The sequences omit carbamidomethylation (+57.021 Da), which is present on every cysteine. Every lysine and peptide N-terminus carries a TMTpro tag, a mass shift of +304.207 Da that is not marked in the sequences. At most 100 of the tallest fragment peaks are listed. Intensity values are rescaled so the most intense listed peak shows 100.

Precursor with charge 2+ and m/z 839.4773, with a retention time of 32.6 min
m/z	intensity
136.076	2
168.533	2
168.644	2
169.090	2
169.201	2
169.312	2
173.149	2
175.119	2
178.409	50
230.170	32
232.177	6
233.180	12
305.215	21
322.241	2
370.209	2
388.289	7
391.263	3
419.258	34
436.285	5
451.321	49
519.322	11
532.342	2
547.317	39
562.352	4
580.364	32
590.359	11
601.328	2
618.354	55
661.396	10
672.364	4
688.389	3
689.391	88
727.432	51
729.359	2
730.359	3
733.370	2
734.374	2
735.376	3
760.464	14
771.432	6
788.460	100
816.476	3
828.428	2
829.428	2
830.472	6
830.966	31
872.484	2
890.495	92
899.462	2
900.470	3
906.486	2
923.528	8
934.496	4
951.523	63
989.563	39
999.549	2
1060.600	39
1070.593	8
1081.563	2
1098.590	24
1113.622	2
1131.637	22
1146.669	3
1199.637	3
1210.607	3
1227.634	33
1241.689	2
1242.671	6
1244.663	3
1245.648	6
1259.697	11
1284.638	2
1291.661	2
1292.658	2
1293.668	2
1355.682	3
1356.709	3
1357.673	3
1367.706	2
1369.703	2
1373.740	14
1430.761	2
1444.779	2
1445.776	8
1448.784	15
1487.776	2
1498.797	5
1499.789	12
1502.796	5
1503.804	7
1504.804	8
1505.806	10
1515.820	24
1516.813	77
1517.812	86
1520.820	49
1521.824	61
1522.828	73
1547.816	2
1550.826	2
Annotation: 451.321 = y1, 580.364 = y2, 727.432 = y3, 890.495 = y4, 989.563 = y5, 1060.600 = y6, 1131.637 = y7, 1259.697 = y8, 419.258 = b1, 547.317 = b2, 618.354 = b3, 689.391 = b4, 788.460 = b5, 951.523 = b6, 1098.590 = b7, 1227.634 = b8, 562.352 = y2-H2O, 872.484 = y4-H2O, 1113.622 = y7-H2O, 1241.689 = y8-H2O, 1242.671 = y8-NH3, 601.328 = b3-NH3, 672.364 = b4-NH3, 771.432 = b5-NH3, 934.496 = b6-NH3, 1081.563 = b7-NH3, 1210.607 = b8-NH3, 391.263 = a1, 519.322 = a2, 590.359 = a3, 661.396 = a4, 760.464 = a5, 923.528 = a6, 1070.593 = a7, 1199.637 = a8, 830.472 = parent-H2O++, 830.966 = parent-NH3++, 370.209 = QAAV internal, 136.076 = Y immonium, 305.215 = whole tag
Shortlist:
#1 NQAAVYFEK (near certain)
Modified residues: only the fixed ones
Elemental formula: C65[13C]14H122N14[15N]4O21
Theoretical neutral mass: 1676.9383 Da
Error: +1.0 ppm
Protein: Stress-induced-phosphoprotein 1 (STIP1, P31948)
Measured neutral mass: 1676.940 Da
Order taken from the database: none

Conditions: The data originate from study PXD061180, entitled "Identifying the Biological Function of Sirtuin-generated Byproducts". Organism: Homo sapiens. The enzyme used for digestion was trypsin. Fragmentation was carried out by HCD, with Orbitrap Fusion Lumos as the instrument.